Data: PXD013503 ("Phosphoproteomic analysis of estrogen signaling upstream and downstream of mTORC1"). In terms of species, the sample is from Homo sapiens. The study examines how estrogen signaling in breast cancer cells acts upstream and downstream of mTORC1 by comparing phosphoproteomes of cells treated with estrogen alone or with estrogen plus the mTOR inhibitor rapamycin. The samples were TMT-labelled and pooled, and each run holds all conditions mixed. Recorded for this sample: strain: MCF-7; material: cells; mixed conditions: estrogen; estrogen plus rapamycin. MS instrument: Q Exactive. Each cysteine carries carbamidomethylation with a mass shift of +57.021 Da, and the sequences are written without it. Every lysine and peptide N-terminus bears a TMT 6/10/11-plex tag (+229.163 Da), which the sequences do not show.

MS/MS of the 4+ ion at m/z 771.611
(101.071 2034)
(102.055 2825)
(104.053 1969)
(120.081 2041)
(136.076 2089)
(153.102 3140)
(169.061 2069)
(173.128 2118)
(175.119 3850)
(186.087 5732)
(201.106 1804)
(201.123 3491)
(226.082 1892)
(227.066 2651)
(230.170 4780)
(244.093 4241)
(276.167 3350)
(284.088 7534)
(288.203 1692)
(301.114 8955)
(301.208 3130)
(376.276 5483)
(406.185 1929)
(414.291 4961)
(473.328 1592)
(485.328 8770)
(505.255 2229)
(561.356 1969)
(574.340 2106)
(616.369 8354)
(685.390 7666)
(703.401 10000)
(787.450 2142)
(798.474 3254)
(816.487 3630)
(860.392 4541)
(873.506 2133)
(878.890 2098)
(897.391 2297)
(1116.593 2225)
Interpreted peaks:
175.119,y1 +R
406.185,y3 +AC
505.255,y4 +V
860.392,y7 +PEE
301.208,b1 +A
414.291,b2 +I
485.328,b3 +A
616.369,b4 +M
703.401,b5 +S
816.487,b6 +L
873.506,b7 +G
1116.593,b9 +QD
878.890,y15-H3PO4++
685.390,b5-H2O
798.474,b6-H2O
173.128,int. SL-CO
186.087,int. GQ
201.123,int. SL
244.093,int. QD
301.114,int. GQD
101.071,Imm-Q
102.055,Imm-E
104.053,Imm-M
230.170,tag ion
Candidates, best first:
1. AIAMSLGQDIPMDQRAES[+79.9663]PEEVACR: confident, 99%
Mods: phosphorylation on S18 | Chemical formula: C121[13C]4H209N35[15N]O46PS3 | Calculated mass: 3082.4126 Da | Protein's organism: Homo sapiens | Order not shown by the fragments: Q8-D9, I10-S18, P19-E21, A23-C24